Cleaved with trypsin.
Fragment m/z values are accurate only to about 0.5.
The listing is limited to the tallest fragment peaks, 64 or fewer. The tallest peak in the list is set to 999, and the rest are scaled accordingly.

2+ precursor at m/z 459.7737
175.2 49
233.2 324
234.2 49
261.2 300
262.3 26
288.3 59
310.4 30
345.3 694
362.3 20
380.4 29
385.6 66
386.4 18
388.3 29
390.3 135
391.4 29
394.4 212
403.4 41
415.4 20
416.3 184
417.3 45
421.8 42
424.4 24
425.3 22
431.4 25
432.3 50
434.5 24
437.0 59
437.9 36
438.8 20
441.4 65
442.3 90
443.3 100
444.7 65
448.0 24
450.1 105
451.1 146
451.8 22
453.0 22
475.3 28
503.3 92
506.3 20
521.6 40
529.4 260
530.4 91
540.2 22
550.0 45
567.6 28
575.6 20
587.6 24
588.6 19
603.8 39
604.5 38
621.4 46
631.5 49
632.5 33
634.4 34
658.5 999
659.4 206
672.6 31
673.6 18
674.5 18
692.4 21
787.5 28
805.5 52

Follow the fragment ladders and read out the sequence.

Neutral precursor mass: 917.533 Da, from m/z 459.7737 at charge 2+.

In the y series, reading runs from the C-terminus and begins at water plus a proton (19.018):
y2 288.3: +269.3 = perhaps L/I + R (order unknown)
y3 416.3: +128.0 = K/Q
y4 529.4: +113.1 = L/I
y5 658.5: +129.1 = E
y6 805.5: +147.0 = F
Remainder from the last y ion to MH+: 113.0 = L/I

Series: b; read from: N-terminus; start: a proton (1.007):
b2 261.2: +260.2 = perhaps E + M, or F + L/I, or L/I + M(+15.99), or P + Y (order unknown)
b3 390.3: +129.1 = E
b4 503.3: +113.0 = L/I
b5 631.5: +128.2 = K/Q
Step from the final b ion to the whole peptide (MH+ - H2O): 269.0 = perhaps L/I + R (order unknown)

The steps fix LFEL(K/Q)[269.3], where a mass stands for residues that they leave open. I and L are not distinguished.

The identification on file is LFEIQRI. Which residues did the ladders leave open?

RI weighs 269.185, for the gap of 269.3.
The whole peptide comes to 917.533 Da, against 917.533 measured.

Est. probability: 99%
Fragment matches: a2 = 233.2 | b2 = 261.2 | y2 = 288.3 | a3 = 362.3 | b3 = 390.3 | b3 iso1 = 391.4 | b6(2+) or y6-18(2+) = 394.4 | y3 = 416.3 | y3 iso1 = 417.3 | precursor-18(2+) = 451.1 | a4 = 475.3 | b4 = 503.3 | y4 = 529.4 | y4 iso1 = 530.4 | b5 = 631.5 | y5 = 658.5 | y5 iso1 = 659.4 | y6 = 805.5